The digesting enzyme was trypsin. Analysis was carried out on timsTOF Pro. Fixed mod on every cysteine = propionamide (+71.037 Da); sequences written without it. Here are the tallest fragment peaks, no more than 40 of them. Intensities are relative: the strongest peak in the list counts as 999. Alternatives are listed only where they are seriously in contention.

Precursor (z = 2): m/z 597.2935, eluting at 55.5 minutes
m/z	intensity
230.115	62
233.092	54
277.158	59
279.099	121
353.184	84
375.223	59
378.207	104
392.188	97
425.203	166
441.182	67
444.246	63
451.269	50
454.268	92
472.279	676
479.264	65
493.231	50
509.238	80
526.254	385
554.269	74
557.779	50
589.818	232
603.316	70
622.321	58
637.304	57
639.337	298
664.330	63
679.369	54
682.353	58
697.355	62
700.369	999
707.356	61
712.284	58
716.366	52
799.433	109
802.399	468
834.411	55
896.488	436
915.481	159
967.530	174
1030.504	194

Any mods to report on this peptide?
Negative.

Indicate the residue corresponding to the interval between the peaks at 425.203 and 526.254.
The difference is 101.051, which corresponds to threonine (T), residue mass 101.048.

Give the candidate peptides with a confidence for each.
YDLYITYDK
Reliability: very high

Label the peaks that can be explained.
| m/z | ion |
|---|---|
| 802.399 | y6 |
| 526.254 | y4 |
| 639.337 | y5 |
| 1030.504 | y8 |
| 425.203 | y3 |
| 915.481 | y7 |
| 279.099 | b2 |
| 392.188 | b3 |
| 622.321 | y5-NH3 |
| 493.231 | ITYD internal |

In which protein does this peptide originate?
Ubiquitin-like-conjugating enzyme ATG3 (ATG3, Q9NT62), residues 200 to 208.

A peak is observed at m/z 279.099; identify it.
Assignment for m/z 279.099: b2, i.e. the first 2 residues (YD), charge 1+.

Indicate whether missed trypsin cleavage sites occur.
None were missed.

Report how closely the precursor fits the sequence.
Calculated m/z 597.2899 implies an error of +6.1 ppm.